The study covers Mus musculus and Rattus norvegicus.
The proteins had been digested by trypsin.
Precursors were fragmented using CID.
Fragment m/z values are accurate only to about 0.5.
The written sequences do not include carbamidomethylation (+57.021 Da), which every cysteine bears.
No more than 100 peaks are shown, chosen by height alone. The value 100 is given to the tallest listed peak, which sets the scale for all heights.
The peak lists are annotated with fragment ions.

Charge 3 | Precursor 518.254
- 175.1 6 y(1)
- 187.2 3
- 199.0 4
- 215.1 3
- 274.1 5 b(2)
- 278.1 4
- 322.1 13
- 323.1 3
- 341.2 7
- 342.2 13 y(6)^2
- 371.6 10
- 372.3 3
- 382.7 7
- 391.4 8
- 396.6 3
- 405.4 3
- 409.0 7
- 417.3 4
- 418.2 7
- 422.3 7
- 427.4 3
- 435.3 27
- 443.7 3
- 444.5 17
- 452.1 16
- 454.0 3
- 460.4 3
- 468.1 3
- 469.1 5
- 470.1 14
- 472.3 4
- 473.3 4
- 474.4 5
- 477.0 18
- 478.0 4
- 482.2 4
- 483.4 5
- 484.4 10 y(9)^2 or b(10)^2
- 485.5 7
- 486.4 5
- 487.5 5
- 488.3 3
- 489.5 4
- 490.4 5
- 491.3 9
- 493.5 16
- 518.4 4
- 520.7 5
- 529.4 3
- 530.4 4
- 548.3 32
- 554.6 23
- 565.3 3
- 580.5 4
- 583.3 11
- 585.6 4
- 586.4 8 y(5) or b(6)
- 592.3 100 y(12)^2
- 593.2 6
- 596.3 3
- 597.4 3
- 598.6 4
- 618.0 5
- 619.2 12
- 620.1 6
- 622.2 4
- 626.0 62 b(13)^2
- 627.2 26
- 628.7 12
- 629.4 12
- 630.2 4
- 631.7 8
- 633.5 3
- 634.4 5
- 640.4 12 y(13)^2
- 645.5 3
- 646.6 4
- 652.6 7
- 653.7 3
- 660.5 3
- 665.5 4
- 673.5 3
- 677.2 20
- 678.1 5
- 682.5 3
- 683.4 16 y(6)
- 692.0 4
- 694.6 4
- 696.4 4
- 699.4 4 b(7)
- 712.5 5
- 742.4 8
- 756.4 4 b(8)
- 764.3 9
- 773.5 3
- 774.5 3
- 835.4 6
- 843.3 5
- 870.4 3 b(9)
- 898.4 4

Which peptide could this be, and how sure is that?
1. LCPGSALGNPGPEQR (prob. 95%)

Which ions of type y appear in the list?
y1, y6, y12 and y13.

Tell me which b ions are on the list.
b2, b7, b8, b9 and b13.

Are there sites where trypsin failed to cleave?
There are none.